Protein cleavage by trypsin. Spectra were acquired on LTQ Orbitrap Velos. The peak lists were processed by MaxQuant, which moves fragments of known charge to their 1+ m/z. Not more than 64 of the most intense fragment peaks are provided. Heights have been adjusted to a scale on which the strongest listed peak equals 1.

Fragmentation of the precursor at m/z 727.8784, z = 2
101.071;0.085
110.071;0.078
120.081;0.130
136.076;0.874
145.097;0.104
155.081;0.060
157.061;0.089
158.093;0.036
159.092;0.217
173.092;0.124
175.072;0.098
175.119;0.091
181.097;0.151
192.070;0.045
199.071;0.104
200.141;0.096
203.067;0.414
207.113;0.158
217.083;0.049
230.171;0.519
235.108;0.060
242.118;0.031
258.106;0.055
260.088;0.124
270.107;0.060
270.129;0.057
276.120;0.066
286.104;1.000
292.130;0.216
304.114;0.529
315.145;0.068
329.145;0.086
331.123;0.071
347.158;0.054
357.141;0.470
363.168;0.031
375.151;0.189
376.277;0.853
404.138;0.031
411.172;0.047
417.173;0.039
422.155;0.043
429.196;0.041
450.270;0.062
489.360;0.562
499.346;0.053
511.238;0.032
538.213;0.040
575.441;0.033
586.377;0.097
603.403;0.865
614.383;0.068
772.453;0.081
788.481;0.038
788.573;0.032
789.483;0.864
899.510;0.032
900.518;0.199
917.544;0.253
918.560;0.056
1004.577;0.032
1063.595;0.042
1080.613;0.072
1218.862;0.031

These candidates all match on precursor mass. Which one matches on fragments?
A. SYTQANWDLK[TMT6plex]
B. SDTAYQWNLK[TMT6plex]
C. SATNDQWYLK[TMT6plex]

Choice B (SDTAYQWNLK[TMT6plex]). Count the b and y ions that match: 2 for A, 10 for B and 2 for C.

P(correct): 0.99
Peak identities:
- 101.071: imm(Q)
- 136.076: imm(Y)
- 145.097: TA-CO internal
- 155.081: TA-H2O internal
- 159.092: imm(W)
- 173.092: TA internal
- 175.072: a2+
- 199.071: DT-H2O internal
- 203.067: b2+
- 207.113: AY-CO internal
- 217.083: DT internal
- 230.171: whole tag
- 235.108: AY internal
- 276.120: a3+
- 286.104: b3-H2O+
- 292.130: YQ internal
- 304.114: b3+
- 315.145: QW internal
- 347.158: a4+
- 357.141: b4-H2O+
- 363.168: AYQ internal
- 375.151: b4+
- 376.277: y1+
- 489.360: y2+
- 538.213: b5+
- 586.377: y3-NH3+
- 603.403: y3+
- 772.453: y4-NH3+
- 789.483: y4+
- 900.518: y5-NH3+
- 917.544: y5+
- 1080.613: y6+